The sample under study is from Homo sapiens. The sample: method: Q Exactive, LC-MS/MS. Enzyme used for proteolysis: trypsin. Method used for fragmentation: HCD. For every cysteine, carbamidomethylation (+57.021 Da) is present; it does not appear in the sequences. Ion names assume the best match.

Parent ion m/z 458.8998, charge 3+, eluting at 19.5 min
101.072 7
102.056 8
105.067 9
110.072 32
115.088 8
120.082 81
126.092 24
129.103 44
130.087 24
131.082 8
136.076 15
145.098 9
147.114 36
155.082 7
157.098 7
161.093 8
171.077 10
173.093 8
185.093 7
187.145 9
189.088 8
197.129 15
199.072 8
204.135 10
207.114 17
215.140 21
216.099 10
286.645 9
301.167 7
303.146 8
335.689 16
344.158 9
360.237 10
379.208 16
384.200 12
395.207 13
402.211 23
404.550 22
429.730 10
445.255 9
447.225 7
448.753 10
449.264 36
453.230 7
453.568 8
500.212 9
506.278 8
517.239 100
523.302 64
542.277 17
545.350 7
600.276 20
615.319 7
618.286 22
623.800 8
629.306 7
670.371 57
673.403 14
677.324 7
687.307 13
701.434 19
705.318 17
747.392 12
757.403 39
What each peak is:
ion	m/z
y1	147.114
y2	204.135
y3	360.237
y4	523.302
y5	670.371
y5++	335.689
y6	757.403
y6++	379.208
y7++	429.730
b3	301.167
b4	402.211
b5	517.239
b6	618.286
b7	705.318
y1-H2O	129.103
y1-NH3	130.087
y4-NH3	506.278
b4-H2O	384.200
b5-NH3	500.212
b6-H2O	600.276
b7-H2O	687.307
b7-H2O++	344.158
a7	677.324
internal-TS-CO	161.093
internal-TS-H2O	171.077
internal-TS	189.088
immonium F	120.082
immonium Y	136.076
Proposed sequence: RSGTDTSFYRGK (99%)
Mods: none; Elemental formula: C58H91N19O20; Precursor mass error: +6.4 ppm; Species: Homo sapiens; Measured neutral mass: 1373.678 Da; Order taken from the database: R1-G3